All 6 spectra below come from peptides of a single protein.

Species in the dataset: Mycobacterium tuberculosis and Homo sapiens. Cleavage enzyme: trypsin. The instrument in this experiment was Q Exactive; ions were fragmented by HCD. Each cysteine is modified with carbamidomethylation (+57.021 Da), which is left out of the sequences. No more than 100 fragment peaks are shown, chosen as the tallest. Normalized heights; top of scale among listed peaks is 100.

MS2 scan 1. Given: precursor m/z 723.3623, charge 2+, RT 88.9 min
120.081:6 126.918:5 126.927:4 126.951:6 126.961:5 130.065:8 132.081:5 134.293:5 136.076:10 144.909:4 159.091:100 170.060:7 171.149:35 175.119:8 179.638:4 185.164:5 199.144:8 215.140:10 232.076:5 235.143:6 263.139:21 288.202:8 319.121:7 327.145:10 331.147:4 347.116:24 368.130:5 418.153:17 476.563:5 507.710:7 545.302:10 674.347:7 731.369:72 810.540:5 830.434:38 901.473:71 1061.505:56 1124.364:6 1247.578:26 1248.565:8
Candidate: VVWCAVGEQELR 0.99
Identified fragments: 175.119 [y1]; 288.202 [y2]; 545.302 [y4]; 674.347 [y5]; 731.369 [y6]; 830.434 [y7]; 901.473 [y8]; 1061.505 [y9]; 1247.578 [y10]; 199.144 [b2]; 171.149 [a2]; 232.076 [internal-CA]; 319.121 [internal-WC-CO]; 347.116 [internal-WC]; 418.153 [internal-WCA]; 159.091 [imm. W]

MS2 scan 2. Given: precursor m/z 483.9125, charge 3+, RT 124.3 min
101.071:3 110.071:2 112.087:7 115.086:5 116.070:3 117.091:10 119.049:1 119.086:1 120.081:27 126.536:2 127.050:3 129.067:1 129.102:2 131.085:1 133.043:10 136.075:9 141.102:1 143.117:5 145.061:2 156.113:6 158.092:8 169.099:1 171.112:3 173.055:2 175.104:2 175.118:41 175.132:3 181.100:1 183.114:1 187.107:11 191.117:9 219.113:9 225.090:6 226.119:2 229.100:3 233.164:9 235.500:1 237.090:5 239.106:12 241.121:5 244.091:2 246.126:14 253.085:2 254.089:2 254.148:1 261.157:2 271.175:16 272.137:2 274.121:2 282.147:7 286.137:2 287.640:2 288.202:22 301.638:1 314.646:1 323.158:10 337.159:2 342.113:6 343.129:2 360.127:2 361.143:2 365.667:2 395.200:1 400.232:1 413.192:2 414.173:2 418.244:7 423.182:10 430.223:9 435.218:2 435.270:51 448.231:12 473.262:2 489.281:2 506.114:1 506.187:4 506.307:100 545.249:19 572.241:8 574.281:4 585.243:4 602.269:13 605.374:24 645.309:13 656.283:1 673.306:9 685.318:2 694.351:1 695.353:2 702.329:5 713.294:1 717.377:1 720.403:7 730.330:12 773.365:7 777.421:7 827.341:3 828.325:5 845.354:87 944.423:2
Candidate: CLRDGAGDVAFIR 0.99
Identified fragments: 175.118 [y1]; 288.202 [y2]; 435.270 [y3]; 506.307 [y4]; 605.374 [y5]; 720.403 [y6]; 777.421 [y7]; 274.121 [b2]; 430.223 [b3]; 545.249 [b4]; 602.269 [b5]; 301.638 [b5^2]; 673.306 [b6]; 337.159 [b6^2]; 730.330 [b7]; 365.667 [b7^2]; 845.354 [b8]; 423.182 [b8^2]; 944.423 [b9]; 158.092 [y1-NH3]; 271.175 [y2-NH3]; 418.244 [y3-NH3]; 489.281 [y4-NH3]; 413.192 [b3-NH3]; 585.243 [b5-NH3]; 656.283 [b6-NH3]; 713.294 [b7-NH3]; 827.341 [b8-H2O]; 828.325 [b8-NH3]; 414.173 [b8-H2O^2]; 133.043 [a1]; 246.126 [a2]; 645.309 [a6]; 702.329 [a7]; 101.071 [internal-GA-CO]; 129.067 [internal-GA]; 143.117 [internal-VA-CO]; 145.061 [internal-DG-CO]; 171.112 [internal-VA]; 173.055 [internal-DG]; 191.117 [internal-AF-CO]; 219.113 [internal-AF]; 233.164 [internal-FI-CO]; 244.091 [internal-DGA]; 261.157 [internal-FI]; 286.137 [internal-DVA]; 112.087 [imm. R-NH3]; 120.081 [imm. F]

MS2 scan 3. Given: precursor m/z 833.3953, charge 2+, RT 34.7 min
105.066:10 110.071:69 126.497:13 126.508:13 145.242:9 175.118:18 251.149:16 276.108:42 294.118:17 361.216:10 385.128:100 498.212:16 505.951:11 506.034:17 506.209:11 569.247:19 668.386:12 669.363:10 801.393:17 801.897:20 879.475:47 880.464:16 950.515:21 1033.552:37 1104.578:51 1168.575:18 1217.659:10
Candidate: SCHLAM(ox)APNHAVVSR 0.99
Identified fragments: 175.118 [y1]; 361.216 [y3]; 668.386 [y6]; 879.475 [y8]; 950.515 [y9]; 1168.575 [y11]; 385.128 [b3]; 498.212 [b4]; 569.247 [b5]; 1033.552 [y10-CH4SO]; 1104.578 [y11-CH4SO]; 801.393 [parent-CH4SO^2]; 251.149 [internal-HL]; 110.071 [imm. H]; 801.897 [parent-CH4SO^2 M+1]

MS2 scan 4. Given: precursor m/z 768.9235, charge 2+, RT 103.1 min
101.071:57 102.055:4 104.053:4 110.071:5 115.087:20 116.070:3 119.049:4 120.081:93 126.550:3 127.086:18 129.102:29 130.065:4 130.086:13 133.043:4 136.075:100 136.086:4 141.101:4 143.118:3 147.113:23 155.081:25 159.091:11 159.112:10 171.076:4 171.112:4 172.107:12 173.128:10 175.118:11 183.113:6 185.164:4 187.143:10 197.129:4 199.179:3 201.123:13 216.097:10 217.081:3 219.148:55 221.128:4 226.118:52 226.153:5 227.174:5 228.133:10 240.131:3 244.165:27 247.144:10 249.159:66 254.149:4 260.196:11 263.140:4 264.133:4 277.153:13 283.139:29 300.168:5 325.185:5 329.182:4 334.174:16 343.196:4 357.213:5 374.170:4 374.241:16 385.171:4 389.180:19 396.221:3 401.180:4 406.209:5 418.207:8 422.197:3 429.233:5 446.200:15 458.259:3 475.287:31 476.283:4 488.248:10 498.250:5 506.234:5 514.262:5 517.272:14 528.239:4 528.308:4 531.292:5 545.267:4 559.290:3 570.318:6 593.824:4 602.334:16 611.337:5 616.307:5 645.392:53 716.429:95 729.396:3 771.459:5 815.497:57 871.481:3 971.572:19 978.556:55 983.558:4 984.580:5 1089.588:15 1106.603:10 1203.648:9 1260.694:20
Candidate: YLGPQYVAGITNLK 0.99
Identified fragments: 147.113 [y1]; 260.196 [y2]; 374.241 [y3]; 475.287 [y4]; 645.392 [y6]; 716.429 [y7]; 815.497 [y8]; 978.556 [y9]; 1106.603 [y10]; 602.334 [y11^2]; 1260.694 [y12]; 277.153 [b2]; 334.174 [b3]; 559.290 [b5]; 129.102 [y1-H2O]; 130.086 [y1-NH3]; 357.213 [y3-NH3]; 458.259 [y4-NH3]; 1089.588 [y10-NH3]; 593.824 [y11-NH3^2]; 249.159 [a2]; 531.292 [a5]; 127.086 [internal-GP-CO]; 143.118 [internal-LG-CO]; 155.081 [internal-GP]; 171.112 [internal-LG]; 216.097 [internal-TN]; 226.118 [internal-PQ]; 228.133 [internal-NL]; 263.140 [internal-YV]; 283.139 [internal-GPQ]; 329.182 [internal-ITN]; 343.196 [internal-AGIT]; 389.180 [internal-PQY]; 396.221 [internal-LGPQ]; 446.200 [internal-GPQY]; 488.248 [internal-PQYV]; 616.307 [internal-PQYVAG]; 101.071 [imm. Q]; 136.075 [imm. Y]

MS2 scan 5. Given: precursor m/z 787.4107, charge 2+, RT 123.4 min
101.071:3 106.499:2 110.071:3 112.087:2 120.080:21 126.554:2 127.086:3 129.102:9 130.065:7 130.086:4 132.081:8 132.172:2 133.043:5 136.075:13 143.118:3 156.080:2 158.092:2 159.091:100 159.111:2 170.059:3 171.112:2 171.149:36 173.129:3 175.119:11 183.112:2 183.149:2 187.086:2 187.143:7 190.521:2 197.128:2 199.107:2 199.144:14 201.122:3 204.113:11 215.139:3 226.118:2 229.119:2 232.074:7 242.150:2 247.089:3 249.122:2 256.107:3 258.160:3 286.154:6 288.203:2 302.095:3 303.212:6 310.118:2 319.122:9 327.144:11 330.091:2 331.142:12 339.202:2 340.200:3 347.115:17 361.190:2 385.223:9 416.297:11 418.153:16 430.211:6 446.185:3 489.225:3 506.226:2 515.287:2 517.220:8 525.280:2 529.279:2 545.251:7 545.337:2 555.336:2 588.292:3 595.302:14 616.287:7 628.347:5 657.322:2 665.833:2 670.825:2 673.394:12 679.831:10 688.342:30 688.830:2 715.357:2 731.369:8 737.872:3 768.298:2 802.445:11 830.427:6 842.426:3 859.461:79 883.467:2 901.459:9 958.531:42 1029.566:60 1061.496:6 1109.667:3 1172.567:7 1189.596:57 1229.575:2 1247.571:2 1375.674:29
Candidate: VVWCAVGEQELRK 0.99
Identified fragments: 303.212 [y2]; 416.297 [y3]; 545.337 [y4]; 673.394 [y5]; 802.445 [y6]; 859.461 [y7]; 958.531 [y8]; 1029.566 [y9]; 515.287 [y9^2]; 1189.596 [y10]; 595.302 [y10^2]; 1375.674 [y11]; 688.342 [y11^2]; 737.872 [y12^2]; 199.144 [b2]; 385.223 [b3]; 545.251 [b4]; 616.287 [b5]; 715.357 [b6]; 129.102 [y1-H2O]; 130.086 [y1-NH3]; 842.426 [y7-NH3]; 1172.567 [y10-NH3]; 679.831 [y11-NH3^2]; 171.149 [a2]; 588.292 [a5]; 143.118 [internal-AV-CO]; 171.112 [internal-AV]; 232.074 [internal-CA]; 258.160 [internal-VW-CO]; 286.154 [internal-VW]; 319.122 [internal-WC-CO]; 331.142 [internal-CAV]; 347.115 [internal-WC]; 418.153 [internal-WCA]; 446.185 [internal-VWC]; 517.220 [internal-VWCA]; 101.071 [imm. Q]; 112.087 [imm. R-NH3]; 133.043 [imm. C(cam)]; 159.091 [imm. W]

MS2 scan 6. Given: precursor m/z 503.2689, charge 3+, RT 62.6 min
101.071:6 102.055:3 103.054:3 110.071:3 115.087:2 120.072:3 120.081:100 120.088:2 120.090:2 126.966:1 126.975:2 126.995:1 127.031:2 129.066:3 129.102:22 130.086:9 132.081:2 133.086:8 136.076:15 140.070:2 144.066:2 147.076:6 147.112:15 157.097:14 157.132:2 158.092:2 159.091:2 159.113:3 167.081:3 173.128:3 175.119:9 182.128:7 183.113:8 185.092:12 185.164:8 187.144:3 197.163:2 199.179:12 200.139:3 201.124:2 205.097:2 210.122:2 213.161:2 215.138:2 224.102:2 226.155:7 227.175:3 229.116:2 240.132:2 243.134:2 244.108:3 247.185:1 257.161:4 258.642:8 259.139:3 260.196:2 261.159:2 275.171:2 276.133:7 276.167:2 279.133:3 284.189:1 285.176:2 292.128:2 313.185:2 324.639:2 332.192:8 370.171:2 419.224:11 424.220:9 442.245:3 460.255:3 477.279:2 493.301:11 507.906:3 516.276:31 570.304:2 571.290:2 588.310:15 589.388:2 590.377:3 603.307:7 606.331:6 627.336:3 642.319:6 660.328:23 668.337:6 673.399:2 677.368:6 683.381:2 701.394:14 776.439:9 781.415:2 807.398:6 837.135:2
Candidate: SPKFQLFGSPSGQK 0.99
Identified fragments: 147.112 [y1]; 275.171 [y2]; 332.192 [y3]; 419.224 [y4]; 516.276 [y5]; 258.642 [y5^2]; 603.307 [y6]; 660.328 [y7]; 807.398 [y8]; 185.092 [b2]; 313.185 [b3]; 157.097 [b3^2]; 460.255 [b4]; 588.310 [b5]; 701.394 [b6]; 129.102 [y1-H2O]; 130.086 [y1-NH3]; 257.161 [y2-H2O]; 642.319 [y7-H2O]; 167.081 [b2-H2O]; 442.245 [b4-H2O]; 570.304 [b5-H2O]; 571.290 [b5-NH3]; 683.381 [b6-H2O]; 673.399 [a6]; 205.097 [internal-FG]; 226.155 [internal-PK]; 261.159 [internal-LF]; 276.133 [internal-FQ]; 292.128 [internal-FGS]; 370.171 [internal-PSGQ]; 101.071 [imm. Q]; 120.081 [imm. F]

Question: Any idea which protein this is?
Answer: Lactotransferrin (LTF, P02788, Homo sapiens).

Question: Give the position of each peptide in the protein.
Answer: CLRDGAGDVAFIR (217-229), SPKFQLFGSPSGQK (302-315), VVWCAVGEQELR (364-375), VVWCAVGEQELRK (364-376), SCHLAMAPNHAVVSR (607-621), YLGPQYVAGITNLK (681-694).

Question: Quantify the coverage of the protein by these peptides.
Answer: 69 out of 710 residues (10%).